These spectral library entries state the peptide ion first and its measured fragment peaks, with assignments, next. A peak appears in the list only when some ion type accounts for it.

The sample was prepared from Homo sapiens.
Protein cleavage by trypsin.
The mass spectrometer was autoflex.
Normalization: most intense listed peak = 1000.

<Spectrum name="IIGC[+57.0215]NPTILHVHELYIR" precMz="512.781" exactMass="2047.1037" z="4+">
<mz>199.179 415.722 451.264 497.619 533.292 533.797 558.268 564.349 590.335 646.878 661.403 669.348 675.373 688.388 693.391 697.404 745.923 794.433 802.943 830.452 911.470 929.517 1066.574</mz>
<intensity>84 97 88 126 53 207 153 263 185 199 82 63 54 59 626 272 643 59 121 1000 88 572 454</intensity>
<assignment>"a2" "y6++" "y3" "y12+++" "b14+++" "y8++" "b5" "y4" "y9++" "y10++" "int. PTILHV" "b12-H2O++" "y5-H2O" "y11-H2O++" "y5" "y11++" "y12++" "y13-NH3++" "y13++" "y6" "y15++" "y7" "y8"</assignment>
</Spectrum>
ID confidence: near certain

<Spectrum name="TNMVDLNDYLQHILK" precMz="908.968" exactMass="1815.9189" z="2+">
<mz>216.095 347.138 429.175 510.345 544.202 561.234 751.483 788.360 801.435 849.427 858.446 900.454 903.396 914.542 1029.572 1066.446 1143.621 1256.687 1371.725 1470.802</mz>
<intensity>557 948 328 624 249 1000 449 264 635 241 527 413 285 445 624 247 647 288 730 275</intensity>
<assignment>"b2" "b3" "b4-NH3" "y4" "b5-NH3" "b5" "y6" "b7" "y13++" "y14-H2O++" "y14++" "precursor-NH3++" "b8" "y7" "y8" "b9" "y9" "y10" "y11" "y12"</assignment>
</Spectrum>
ID confidence: near certain